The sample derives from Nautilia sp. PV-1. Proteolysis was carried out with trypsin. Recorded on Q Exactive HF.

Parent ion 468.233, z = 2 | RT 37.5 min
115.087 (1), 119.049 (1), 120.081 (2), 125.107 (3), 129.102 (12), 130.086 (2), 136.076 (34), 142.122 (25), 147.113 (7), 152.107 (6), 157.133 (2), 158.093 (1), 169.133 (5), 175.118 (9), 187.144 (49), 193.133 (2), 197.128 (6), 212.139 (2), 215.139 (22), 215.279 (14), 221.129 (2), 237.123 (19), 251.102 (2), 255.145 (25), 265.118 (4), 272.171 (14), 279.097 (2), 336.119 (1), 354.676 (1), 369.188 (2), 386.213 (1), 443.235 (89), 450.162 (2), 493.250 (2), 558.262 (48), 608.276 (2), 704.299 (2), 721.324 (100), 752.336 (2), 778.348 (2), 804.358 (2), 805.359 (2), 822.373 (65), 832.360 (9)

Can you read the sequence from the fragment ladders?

The precursor at m/z 468.233 with charge 2+ has a neutral mass of 934.451 Da.

y series from the C-terminal end, starting value H2O + H+ (19.018):
y1 175.118: +156.100 = R
y2 272.171: +97.053 = P
y3 386.213: +114.042 = N
y4 443.235: +57.022 = G
y5 558.262: +115.027 = D
y6 721.324: +163.062 = Y
y7 822.373: +101.049 = T
Last y ion to MH+: 113.09 = L/I

The matching peptide is ITYDGNPR; 934.451 Da is its calculated mass. The ladders do not distinguish L from I.

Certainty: 0.99
Peak labels:
- y1, 175.118
- y2, 272.171
- y3, 386.213
- y4, 443.235
- y5, 558.262
- y6, 721.324
- y7, 822.373
- b2, 215.139
- y1-NH3, 158.093
- y2-NH3, 255.145
- y3-NH3, 369.188
- y6-NH3, 704.299
- y7-H2O, 804.358
- b2-H2O, 197.128
- a2, 187.144
- TY-CO internal, 237.123
- YD-CO internal, 251.102
- TY internal, 265.118
- YD internal, 279.097
- YDG internal, 336.119
- YDGN internal, 450.162
- imm Y, 136.076
- y7-H2O iso1, 805.359